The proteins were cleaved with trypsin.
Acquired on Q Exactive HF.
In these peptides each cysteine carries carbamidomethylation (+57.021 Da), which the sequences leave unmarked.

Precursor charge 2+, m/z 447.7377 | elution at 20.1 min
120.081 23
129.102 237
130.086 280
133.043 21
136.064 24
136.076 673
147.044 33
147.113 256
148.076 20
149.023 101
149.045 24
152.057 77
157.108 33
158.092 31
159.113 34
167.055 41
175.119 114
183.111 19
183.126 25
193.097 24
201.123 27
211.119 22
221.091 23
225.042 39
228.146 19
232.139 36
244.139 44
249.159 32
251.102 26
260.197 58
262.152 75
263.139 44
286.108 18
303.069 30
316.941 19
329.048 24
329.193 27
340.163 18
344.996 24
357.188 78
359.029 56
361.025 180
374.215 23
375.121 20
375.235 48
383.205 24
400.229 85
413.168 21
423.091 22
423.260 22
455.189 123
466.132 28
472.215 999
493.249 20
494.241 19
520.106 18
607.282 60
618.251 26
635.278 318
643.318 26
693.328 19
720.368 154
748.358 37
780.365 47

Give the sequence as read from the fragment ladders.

Precursor neutral mass is 893.461 Da (m/z 447.7377, charge state 2+).

Beginning at water plus a proton (19.018), read the y ions from the C-terminus:
y1 147.113: +128.095 = K
y2 260.197: +113.084 = L/I
y3 423.260: +163.063 = Y
Intact peptide (MH+) less the final y ion: 471.21 = a gap that this step does not resolve

b fragments, read from the N-terminus, starting with one proton (1.007):
b2 228.146: +227.139 = maybe A + R, or L/I + N, or Q + V; order not shown
b3 357.188: +129.042 = E
b4 472.215: +115.027 = D
b5 635.278: +163.063 = Y
b6 748.358: +113.080 = L/I
MH+ less water exceeds the last b ion by 128.10, corresponding to K

These singly charged ions give only part of the sequence: [gap 227.139]EDYLK. Any L could be I.

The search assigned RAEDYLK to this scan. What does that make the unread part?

227.139 Da is RA, whose residues add up to 227.138.
The peptide's calculated mass is 893.461 Da.

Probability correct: 0.99
Ion assignments: 147.11: y1 | 260.20: y2 | 423.26: y3 | 228.15: b2 | 357.19: b3 | 472.22: b4 | 635.28: b5 | 748.36: b6 | 129.10: y1-18 | 130.09: y1-17 | 211.12: b2-17 | 340.16: b3-17 | 455.19: b4-17 | 618.25: b5-17 | 329.19: a3 | 607.28: a5 | 720.37: a6 | 136.08: imm(Y)